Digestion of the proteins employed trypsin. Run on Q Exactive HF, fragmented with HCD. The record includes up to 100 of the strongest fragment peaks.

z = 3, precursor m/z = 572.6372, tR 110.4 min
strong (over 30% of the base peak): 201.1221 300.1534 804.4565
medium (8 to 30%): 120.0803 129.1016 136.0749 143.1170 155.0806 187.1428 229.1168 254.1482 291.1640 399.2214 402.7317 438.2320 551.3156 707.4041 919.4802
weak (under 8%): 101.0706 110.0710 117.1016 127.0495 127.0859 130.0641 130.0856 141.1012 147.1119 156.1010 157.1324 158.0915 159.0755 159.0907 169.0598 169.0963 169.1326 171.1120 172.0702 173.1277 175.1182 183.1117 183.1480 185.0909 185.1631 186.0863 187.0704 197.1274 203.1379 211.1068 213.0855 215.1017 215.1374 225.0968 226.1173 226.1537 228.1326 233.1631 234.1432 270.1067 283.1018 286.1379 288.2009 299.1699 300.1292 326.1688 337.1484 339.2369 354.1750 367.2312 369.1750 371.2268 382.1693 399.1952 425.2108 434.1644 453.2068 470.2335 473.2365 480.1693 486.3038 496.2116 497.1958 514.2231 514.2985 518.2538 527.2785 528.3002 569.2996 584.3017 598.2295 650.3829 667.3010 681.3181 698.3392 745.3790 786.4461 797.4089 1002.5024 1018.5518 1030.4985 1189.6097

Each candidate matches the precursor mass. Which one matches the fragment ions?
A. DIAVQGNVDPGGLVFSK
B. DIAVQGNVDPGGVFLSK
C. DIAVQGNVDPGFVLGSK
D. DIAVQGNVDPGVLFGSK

DIAVQGNVDPGVLFGSK, listed as D.

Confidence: 99%
Fragment assignments: 201.1221 is a2, 804.4565 is y8, 300.1534 is b3, 402.7317 is y8^2, 229.1168 is b2, 707.4041 is y7, 438.2320 is y4, 551.3156 is y5, 120.0803 is F immonium, 143.1170 is internal-AV-CO, 129.1016 is y1-H2O, 155.0806 is internal-PG, 399.2214 is b4, 291.1640 is y3, 254.1482 is internal-PGV, 919.4802 is y9, 147.1119 is y1, 650.3829 is y6, 158.0915 is internal-QG-CO, 172.0702 is internal-GN, 367.2312 is internal-PGVL, 300.1292 is internal-QGN, 101.0706 is Q immonium, 299.1699 is internal-AVQ, 130.0856 is y1-NH3, 228.1326 is internal-VQ, 171.1120 is internal-AV, 186.0863 is internal-QG, 215.1017 is internal-VD, 698.3392 is b7, 234.1432 is y2, 514.2985 is internal-PGVLF, 270.1067 is internal-DPG, 371.2268 is a4, 399.1952 is internal-VQGN, 127.0859 is internal-PG-CO, 786.4461 is y8-H2O, 185.0909 is internal-DP-CO, 211.1068 is b2-H2O, 1018.5518 is y10, 213.0855 is internal-DP, 797.4089 is b8, 527.2785 is b5, 681.3181 is b7-NH3, 369.1750 is internal-VDPG, 1189.6097 is y12, 584.3017 is b6